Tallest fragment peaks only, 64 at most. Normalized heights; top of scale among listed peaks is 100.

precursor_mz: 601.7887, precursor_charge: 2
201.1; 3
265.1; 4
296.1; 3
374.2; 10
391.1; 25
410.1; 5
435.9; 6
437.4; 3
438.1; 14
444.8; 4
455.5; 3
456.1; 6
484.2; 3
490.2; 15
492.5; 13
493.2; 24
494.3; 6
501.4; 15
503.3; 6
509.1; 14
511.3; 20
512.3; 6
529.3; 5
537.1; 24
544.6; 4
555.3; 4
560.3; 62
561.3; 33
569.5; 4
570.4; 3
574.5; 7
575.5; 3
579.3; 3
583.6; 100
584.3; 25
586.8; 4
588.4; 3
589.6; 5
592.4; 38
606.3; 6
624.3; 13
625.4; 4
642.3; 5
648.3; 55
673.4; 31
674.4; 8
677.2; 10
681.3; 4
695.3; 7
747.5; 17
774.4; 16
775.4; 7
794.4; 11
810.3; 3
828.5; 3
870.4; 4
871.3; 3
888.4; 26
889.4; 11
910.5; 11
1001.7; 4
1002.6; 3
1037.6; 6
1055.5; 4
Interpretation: EYYVSAVTDR
Reliability: near certain
Competing matches: n/a
Modified residues: none; Molecular formula: C53H79N13O19; Theoretical neutral mass: 1201.5615 Da; Mass error: +1.1 ppm; Matched intensity: 37%; Bonds covered: 6 of 9; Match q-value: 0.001; Order not fixed by the main ion series: E1-Y2, T8-R10
Annotation: a2 = 265.1, y3-NH3 or y7^2 = 374.2, y3 = 391.1, b3-H2O = 438.1, b3 = 456.1, y4 = 490.2, b4-H2O or y9^2 = 537.1, b4 = 555.3, y5 = 561.3, parent-H2O^2 = 592.4, b5-H2O = 624.3, b5-H2O M+1 = 625.4, b5 = 642.3, y6 = 648.3, b6-H2O = 695.3, y7 = 747.5, b7-H2O = 794.4, y8 = 910.5, y9-H2O = 1055.5

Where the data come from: Filter protein extraction (SDS, sonication, TCA precipitation), SDS-PAGE with ten gel slices per lane, in-gel trypsin digestion; C18 nanoLC (82 min gradient) on LTQ Orbitrap Elite, CID top 20 DDA. Sample details: organism: groundwater microbial community; material: filtered groundwater biomass; setting: high-CO2 cold-water geyser groundwater; extract: SDS protein extract, in-gel tryptic digest. Proteins were cut into peptides with trypsin. Mass spectrometer LTQ Orbitrap Elite, fragmentation CID. Fragment masses are of low resolution, good to about 0.5 m/z.